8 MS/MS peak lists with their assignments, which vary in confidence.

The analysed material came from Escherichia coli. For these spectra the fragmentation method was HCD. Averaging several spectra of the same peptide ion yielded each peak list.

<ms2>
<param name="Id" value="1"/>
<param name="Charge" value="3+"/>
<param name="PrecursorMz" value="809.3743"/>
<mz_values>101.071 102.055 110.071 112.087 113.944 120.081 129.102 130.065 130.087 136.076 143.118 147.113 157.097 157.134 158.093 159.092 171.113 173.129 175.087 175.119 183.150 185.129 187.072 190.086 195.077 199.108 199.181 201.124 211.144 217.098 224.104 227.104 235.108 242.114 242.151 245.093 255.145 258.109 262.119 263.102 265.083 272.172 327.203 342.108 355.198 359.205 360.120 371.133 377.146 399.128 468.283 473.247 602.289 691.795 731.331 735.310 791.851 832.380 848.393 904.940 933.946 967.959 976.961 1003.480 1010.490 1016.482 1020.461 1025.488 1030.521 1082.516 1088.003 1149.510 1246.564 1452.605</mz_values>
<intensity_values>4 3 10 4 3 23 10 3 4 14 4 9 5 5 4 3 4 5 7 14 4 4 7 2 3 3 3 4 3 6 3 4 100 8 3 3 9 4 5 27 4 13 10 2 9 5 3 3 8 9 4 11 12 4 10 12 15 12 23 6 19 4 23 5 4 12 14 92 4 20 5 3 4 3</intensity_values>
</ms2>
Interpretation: DFNPSGIILSGGPESTTEENSPR + a sodium ion in place of a proton (+21.982 Da) (site open)
Confidence in the match: almost certain, 99%
Identified fragments: {"102.06": "imm. E", "112.09": "imm. R-NH3", "120.08": "imm. F", "143.12": "int(GI-CO)", "158.09": "y1-NH3", "171.11": "int(GI)", "173.13": "int(LS-CO)", "175.12": "y1", "201.12": "int(LS)", "224.10": "int(PSG-H2O)", "235.11": "a2", "242.11": "int(PSG)", "245.09": "b2-H2O", "255.15": "y2-NH3", "262.12": "int(FN)", "263.10": "b2", "272.17": "y2", "355.20": "int(PSGI)", "359.21": "y3", "360.12": "b3-NH3", "377.15": "b3", "468.28": "int(PSGII)", "473.25": "y4", "602.29": "y5", "691.80": "y13++", "731.33": "b7", "735.31": "y14++", "791.85": "y15++", "832.38": "y7", "848.39": "y16++", "904.94": "y17++", "967.96": "y19-H2O++", "976.96": "y19++", "1016.48": "y20-H2O++", "1020.46": "y9", "1025.49": "y20++", "1082.52": "y21++"}

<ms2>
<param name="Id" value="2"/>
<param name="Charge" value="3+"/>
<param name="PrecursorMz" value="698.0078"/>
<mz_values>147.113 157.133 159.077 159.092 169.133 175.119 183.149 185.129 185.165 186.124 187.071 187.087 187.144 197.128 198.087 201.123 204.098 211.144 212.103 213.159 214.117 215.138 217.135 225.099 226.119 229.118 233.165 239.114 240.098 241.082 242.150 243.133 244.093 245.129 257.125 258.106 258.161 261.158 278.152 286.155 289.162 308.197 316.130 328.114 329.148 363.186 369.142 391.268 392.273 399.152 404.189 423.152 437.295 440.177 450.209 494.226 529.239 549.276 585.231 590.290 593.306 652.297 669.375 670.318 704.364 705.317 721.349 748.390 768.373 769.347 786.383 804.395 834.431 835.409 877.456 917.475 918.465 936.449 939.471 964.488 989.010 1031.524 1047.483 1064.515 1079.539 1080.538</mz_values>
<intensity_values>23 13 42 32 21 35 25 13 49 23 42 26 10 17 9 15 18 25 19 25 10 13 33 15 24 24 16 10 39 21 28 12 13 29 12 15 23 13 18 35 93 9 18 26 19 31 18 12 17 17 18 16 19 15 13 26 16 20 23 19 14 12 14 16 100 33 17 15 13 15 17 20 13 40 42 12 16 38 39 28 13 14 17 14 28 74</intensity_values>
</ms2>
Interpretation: VWENVSALQ[Deamidated]QTMPLMSEK
Confidence in the match: more likely than not, 80%
Competing matches: VWEN[Deamidated]VSALQQTMPLMSEK, less likely, 15%
The doubt is over which residue is modified.
Identified fragments (first sequence): {"147.11": "y1", "159.09": "imm. W", "258.16": "a2", "286.16": "b2", "363.19": "y3", "494.23": "y4", "529.24": "b4", "590.29": "y5-NH3", "704.36": "y6", "768.37": "b7-H2O", "769.35": "b7-NH3", "786.38": "b7", "835.41": "y7", "936.45": "y8", "1047.48": "y9-NH3", "1064.52": "y9"}

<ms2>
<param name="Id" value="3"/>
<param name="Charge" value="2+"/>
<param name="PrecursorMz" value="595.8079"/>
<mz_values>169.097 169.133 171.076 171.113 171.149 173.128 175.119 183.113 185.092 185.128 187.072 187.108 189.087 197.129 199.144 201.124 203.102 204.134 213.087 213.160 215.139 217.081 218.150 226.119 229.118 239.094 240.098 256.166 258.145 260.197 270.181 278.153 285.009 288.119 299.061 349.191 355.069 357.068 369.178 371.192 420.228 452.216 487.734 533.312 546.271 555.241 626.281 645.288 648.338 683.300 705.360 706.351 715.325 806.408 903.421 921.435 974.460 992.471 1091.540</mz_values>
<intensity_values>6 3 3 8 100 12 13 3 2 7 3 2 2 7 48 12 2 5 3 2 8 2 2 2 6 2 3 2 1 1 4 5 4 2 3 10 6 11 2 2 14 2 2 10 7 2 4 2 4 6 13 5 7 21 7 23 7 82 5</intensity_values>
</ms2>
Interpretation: VVADTGDIAAMK
Confidence in the match: almost certain, 99%
Elemental formula: C50H87N13O18S; Monoisotopic mass: 1189.6013 Da
Identified fragments: {"171.11": "int(VA)", "171.15": "a2", "185.13": "int(IA)", "187.07": "int(AD)", "189.09": "int(DT-CO)", "199.14": "b2", "201.12": "int(DI-CO)", "217.08": "int(DT)", "229.12": "int(DI)", "256.17": "int(IAA)", "270.18": "b3", "278.15": "y2", "288.12": "int(ADT)", "349.19": "y3", "371.19": "int(DIAA)", "420.23": "y4", "452.22": "y9-H2O++", "487.73": "y10-H2O++", "533.31": "y5", "546.27": "y11++", "648.34": "y6", "705.36": "y7", "706.35": "y7 isotope", "806.41": "y8", "903.42": "y9-H2O", "921.44": "y9", "974.46": "y10-H2O", "992.47": "y10", "1091.54": "y11"}

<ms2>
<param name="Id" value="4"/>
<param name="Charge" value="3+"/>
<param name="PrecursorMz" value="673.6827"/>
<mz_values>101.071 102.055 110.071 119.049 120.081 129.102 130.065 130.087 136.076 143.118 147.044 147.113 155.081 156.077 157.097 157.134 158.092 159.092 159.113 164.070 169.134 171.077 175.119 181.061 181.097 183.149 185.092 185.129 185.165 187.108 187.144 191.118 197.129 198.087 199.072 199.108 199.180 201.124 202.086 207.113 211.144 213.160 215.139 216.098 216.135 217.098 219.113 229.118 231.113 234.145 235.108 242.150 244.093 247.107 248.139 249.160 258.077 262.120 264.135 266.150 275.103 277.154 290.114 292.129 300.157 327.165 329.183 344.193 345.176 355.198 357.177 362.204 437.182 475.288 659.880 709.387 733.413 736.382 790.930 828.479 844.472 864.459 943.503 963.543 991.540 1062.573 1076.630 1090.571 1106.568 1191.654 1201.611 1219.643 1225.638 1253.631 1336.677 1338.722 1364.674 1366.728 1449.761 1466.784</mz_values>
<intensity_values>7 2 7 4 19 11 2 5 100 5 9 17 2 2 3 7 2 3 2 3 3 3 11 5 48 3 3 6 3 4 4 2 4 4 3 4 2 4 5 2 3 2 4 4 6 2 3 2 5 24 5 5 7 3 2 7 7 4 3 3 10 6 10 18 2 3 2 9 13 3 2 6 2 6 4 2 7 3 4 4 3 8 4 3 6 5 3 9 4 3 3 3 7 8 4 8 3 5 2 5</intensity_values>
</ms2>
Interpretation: YQFDFGLRPSVAYLQSK
Confidence in the match: almost certain, 99%
Elemental formula: C95H139N23O26; Monoisotopic mass: 2018.0262 Da
Identified fragments: {"101.07": "imm. Q", "120.08": "imm. F", "129.10": "y1-H2O", "130.09": "y1-NH3", "136.08": "imm. Y", "147.11": "y1", "157.10": "int(PS-CO)", "159.11": "int(SV-CO)", "185.09": "int(PS)", "187.11": "int(SV)", "198.09": "int(QS-H2O)", "207.11": "int(AY-CO)", "216.10": "int(QS)", "216.14": "y2-H2O", "234.15": "y2", "235.11": "int(AY)", "242.15": "int(LQ)", "249.16": "int(YL-CO)", "264.14": "a2", "275.10": "b2-NH3", "277.15": "int(YL)", "292.13": "b2", "329.18": "int(LQS)", "344.19": "y3-H2O", "345.18": "y3-NH3", "355.20": "y6++", "362.20": "y3", "475.29": "y4", "659.88": "y12++", "709.39": "y6", "733.41": "y13++", "790.93": "y14++", "864.46": "y15++", "1364.67": "b12-NH3"}

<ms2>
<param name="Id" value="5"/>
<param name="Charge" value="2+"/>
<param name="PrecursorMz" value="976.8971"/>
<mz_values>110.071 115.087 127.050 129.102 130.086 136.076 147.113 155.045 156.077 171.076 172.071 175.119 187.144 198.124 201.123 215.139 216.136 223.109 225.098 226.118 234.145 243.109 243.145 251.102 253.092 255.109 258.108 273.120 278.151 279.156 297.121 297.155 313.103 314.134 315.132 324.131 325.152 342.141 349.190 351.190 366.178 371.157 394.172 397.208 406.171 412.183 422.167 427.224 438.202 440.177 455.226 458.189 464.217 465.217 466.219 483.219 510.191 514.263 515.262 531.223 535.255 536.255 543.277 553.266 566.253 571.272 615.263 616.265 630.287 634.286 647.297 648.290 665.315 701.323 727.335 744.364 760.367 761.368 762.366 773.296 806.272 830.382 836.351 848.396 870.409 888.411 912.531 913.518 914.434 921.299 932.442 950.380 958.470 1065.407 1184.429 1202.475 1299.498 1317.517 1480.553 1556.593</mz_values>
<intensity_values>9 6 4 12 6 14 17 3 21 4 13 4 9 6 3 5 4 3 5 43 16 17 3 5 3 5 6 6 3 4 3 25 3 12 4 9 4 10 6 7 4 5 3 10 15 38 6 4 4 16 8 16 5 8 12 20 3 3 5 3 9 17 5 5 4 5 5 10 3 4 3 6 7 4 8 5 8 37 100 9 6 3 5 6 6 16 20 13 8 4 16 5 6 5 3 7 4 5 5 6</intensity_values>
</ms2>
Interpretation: GNTSLYDHNDNTSDYSK with a sodium ion in place of a proton (+21.982 Da); the site is not settled
Confidence in the match: almost certain, 99%
Identified fragments: {"110.07": "imm. H", "129.10": "y1-H2O", "130.09": "y1-NH3", "136.08": "imm. Y", "147.11": "y1", "155.05": "b2-NH3", "172.07": "b2", "216.14": "y2-H2O", "234.15": "y2", "255.11": "b3-H2O", "273.12": "b3", "342.14": "b4-H2O", "397.21": "y3", "455.23": "b5-H2O", "616.27": "b11++", "836.35": "y7", "1065.41": "y9", "1202.48": "y10", "1299.50": "y11-H2O", "1317.52": "y11", "1480.55": "y12", "1556.59": "b14"}

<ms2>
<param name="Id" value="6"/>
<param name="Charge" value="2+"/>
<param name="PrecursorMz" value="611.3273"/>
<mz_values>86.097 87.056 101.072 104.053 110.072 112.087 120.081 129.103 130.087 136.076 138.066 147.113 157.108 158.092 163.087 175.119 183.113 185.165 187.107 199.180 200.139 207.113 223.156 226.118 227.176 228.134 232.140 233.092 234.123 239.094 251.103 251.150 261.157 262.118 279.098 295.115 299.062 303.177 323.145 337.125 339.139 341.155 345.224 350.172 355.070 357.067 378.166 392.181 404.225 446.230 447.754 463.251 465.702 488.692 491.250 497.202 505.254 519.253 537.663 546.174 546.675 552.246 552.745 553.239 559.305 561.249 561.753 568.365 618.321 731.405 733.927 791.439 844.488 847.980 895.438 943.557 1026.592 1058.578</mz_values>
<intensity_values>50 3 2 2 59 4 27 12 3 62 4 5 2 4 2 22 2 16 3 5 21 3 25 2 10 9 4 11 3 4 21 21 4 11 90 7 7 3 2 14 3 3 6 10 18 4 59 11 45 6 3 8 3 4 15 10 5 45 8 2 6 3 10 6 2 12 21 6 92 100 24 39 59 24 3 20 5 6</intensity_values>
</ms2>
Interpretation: YDVLLVDTAGR
Confidence in the match: almost certain, 99%
Elemental formula: C54H88N14O18; Monoisotopic mass: 1220.6401 Da
Identified fragments: {"86.10": "imm. L/I", "112.09": "imm. R-NH3", "136.08": "imm. Y", "157.11": "y1-H2O", "158.09": "y1-NH3", "175.12": "y1", "199.18": "int(LL-CO)", "227.18": "int(LL)", "232.14": "y2", "251.10": "a2", "279.10": "b2", "303.18": "y3", "350.17": "a3", "378.17": "b3", "404.23": "y4", "463.25": "a4", "491.25": "b4", "519.25": "y5", "618.32": "y6", "731.41": "y7", "844.49": "y8", "943.56": "y9", "1058.58": "y10"}

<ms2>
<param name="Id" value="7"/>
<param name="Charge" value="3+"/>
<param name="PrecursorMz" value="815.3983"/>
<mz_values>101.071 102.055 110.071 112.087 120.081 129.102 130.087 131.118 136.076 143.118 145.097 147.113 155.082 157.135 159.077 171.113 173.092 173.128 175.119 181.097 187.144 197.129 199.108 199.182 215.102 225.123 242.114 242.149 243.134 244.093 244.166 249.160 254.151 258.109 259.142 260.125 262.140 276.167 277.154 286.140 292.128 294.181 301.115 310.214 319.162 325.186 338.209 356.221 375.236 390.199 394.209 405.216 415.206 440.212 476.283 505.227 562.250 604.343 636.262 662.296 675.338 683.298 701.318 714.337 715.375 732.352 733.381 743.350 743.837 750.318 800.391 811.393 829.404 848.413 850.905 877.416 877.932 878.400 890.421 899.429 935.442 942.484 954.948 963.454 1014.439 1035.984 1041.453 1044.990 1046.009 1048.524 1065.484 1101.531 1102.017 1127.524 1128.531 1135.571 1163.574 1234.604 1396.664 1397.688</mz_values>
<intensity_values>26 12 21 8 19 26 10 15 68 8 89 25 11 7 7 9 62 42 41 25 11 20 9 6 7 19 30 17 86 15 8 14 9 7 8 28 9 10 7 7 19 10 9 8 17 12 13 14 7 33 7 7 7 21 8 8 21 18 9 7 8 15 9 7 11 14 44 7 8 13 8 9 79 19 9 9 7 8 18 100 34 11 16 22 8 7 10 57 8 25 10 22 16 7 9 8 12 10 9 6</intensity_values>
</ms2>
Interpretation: ELIYQPTLTEADLSDEQTVTR plus a sodium ion in place of a proton (+21.982 Da), site not determined
Confidence in the match: almost certain, 99%
Identified fragments: {"101.07": "imm. Q", "102.06": "a1", "112.09": "imm. R-NH3", "136.08": "imm. Y", "171.11": "int(PT-CO)", "175.12": "y1", "181.10": "int(PT-H2O)", "199.11": "int(PT)", "225.12": "b2-H2O", "243.13": "b2", "249.16": "int(IY-CO)", "258.11": "int(EQ)", "259.14": "y2-NH3", "276.17": "y2", "277.15": "int(IY)", "292.13": "int(YQ)", "338.21": "b3-H2O", "356.22": "b3", "375.24": "y3", "405.22": "int(IYQ)", "476.28": "y4", "604.34": "y5", "715.38": "y6-H2O", "733.38": "y6", "743.84": "y13++", "848.41": "y7", "850.91": "y15++", "890.42": "y16-H2O++", "899.43": "y16++", "935.44": "y8", "954.95": "y17-NH3++", "963.45": "y17++", "1035.98": "y18-H2O++", "1044.99": "y18++", "1048.52": "y9", "1101.53": "y19++", "1102.02": "y19++ isotope", "1234.60": "y11", "1396.66": "b12", "1397.69": "b12 isotope"}

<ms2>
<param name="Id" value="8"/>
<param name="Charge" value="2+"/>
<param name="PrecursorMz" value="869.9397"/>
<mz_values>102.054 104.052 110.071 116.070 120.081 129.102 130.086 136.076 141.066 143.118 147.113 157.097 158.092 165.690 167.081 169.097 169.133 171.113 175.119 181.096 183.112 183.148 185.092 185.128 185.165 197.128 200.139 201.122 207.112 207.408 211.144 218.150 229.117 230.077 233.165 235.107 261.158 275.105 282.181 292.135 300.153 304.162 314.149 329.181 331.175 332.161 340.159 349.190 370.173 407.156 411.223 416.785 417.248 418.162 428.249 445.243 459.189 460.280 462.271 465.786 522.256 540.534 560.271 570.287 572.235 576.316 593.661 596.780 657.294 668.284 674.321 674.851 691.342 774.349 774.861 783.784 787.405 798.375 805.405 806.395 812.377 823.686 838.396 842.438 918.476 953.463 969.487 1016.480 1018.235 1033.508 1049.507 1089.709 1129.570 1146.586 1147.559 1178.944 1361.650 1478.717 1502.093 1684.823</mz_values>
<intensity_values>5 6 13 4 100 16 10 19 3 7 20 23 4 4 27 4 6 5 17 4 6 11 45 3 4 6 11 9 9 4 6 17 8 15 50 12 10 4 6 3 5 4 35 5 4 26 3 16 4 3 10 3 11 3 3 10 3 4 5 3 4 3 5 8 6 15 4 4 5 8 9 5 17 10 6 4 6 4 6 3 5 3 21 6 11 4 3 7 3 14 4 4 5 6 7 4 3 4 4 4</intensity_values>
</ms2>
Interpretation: FLPSF[Deamidated]IDNIDNLMAK
Confidence in the match: almost certain, 99%
Elemental formula: C80H123N17O24S; Monoisotopic mass: 1737.8648 Da
Identified fragments: {"104.05": "imm. M", "120.08": "imm. F", "129.10": "y1-H2O", "130.09": "y1-NH3", "147.11": "y1", "200.14": "y2-H2O", "201.12": "y2-NH3", "218.15": "y2", "233.17": "a2", "261.16": "b2", "331.18": "y3-H2O", "332.16": "y3-NH3", "349.19": "y3", "417.25": "a4", "445.24": "b4", "462.27": "y4", "576.32": "y5", "674.32": "y6-NH3", "691.34": "y6", "787.41": "y7-NH3", "918.48": "y8", "1016.48": "y9-NH3", "1033.51": "y9", "1129.57": "y10-NH3", "1146.59": "y10", "1478.72": "y13"}